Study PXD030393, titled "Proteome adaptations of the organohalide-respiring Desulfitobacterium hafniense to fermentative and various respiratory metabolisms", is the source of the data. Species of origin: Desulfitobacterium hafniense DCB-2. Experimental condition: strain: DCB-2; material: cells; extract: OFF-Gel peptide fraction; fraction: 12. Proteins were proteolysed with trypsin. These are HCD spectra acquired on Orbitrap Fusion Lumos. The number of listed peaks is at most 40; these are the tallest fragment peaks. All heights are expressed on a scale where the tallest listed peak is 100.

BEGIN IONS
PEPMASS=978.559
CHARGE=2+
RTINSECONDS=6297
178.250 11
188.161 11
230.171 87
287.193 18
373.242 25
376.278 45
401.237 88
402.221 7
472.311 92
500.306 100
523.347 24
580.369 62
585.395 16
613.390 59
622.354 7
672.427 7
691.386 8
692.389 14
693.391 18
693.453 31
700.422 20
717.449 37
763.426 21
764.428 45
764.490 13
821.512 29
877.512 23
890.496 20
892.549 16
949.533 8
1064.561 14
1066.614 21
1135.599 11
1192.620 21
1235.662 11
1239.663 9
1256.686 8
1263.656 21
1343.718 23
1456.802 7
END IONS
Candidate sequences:
1. [TMT6plex]-GNVISW[Trp->Kynurenin]SSAGALGFK[TMT6plex] (0.90)
Formula: C83[13C]8H144N20[15N]2O25 | Bond coverage: 13 of 14 | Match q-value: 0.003 | Protein: Small ribosomal subunit protein uS11 (rpsK, B8G1Z2) | Order taken from the database: none
Peak labels:
230.171	cleaved tag
287.193	b_1
373.242	a_2
376.278	y_1
401.237	b_2
472.311	a_3
500.306	b_3
523.347	y_2
580.369	y_3
585.395	a_4
613.390	b_4
672.427	a_5
693.453	y_4
700.422	b_5
764.490	y_5
821.512	y_6
890.496	b_6
892.549	y_7
1064.561	b_8
1066.614	y_9
1135.599	b_9
1192.620	b_10
1235.662	a_11
1239.663	y_10-NH3
1256.686	y_10
1263.656	b_11
1343.718	y_11
1456.802	y_12